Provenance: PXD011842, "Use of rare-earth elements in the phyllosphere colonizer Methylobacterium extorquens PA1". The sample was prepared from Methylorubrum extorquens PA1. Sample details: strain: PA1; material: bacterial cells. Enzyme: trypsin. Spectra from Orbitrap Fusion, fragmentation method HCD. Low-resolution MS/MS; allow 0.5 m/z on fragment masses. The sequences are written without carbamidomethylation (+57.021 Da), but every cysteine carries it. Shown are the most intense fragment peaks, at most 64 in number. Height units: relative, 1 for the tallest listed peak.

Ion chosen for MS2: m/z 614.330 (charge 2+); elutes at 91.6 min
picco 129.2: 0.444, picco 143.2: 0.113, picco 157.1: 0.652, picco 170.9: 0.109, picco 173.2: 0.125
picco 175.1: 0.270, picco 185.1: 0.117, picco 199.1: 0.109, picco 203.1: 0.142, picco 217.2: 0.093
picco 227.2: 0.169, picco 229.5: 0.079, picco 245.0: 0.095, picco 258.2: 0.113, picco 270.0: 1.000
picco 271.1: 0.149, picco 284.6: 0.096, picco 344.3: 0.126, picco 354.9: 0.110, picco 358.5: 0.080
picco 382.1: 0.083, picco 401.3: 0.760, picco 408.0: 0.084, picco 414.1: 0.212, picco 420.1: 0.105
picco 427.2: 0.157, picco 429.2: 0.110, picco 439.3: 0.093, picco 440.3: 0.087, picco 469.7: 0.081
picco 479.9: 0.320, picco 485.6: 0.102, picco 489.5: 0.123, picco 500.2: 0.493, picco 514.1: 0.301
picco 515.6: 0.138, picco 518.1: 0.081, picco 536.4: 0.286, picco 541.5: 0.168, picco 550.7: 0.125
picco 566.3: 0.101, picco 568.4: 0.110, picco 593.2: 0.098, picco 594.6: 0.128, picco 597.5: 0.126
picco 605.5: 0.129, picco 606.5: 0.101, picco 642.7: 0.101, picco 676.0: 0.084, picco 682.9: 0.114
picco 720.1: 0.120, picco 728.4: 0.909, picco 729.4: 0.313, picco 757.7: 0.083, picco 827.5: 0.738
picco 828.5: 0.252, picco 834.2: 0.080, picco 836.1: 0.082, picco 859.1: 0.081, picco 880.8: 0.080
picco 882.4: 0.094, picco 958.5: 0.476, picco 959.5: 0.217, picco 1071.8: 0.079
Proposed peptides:
- (carb)-ILMVLTSHDR: very likely
PTMs: carbamylation on the N-terminus
Molecular formula: C52H90N16O16S
Intensity explained: 60%
Cleavages seen: 7 of 9
Protein: Type 1 glutamine amidotransferase domain-containing protein (KEC54_25190, A0AAX3WDL7)
What each peak is: 175.1 y1, 427.2 y3, 514.1 y4, 728.4 y6, 827.5 y7, 958.5 y8, 479.9 y8^2+, 536.4 y9^2+, 157.1 b1, 270.0 b2, 401.3 b3, 500.2 b4, 129.2 a1, 605.5 precursor-H2O^2+, 729.4 y6 M+1, 828.5 y7 M+1, 959.5 y8 M+1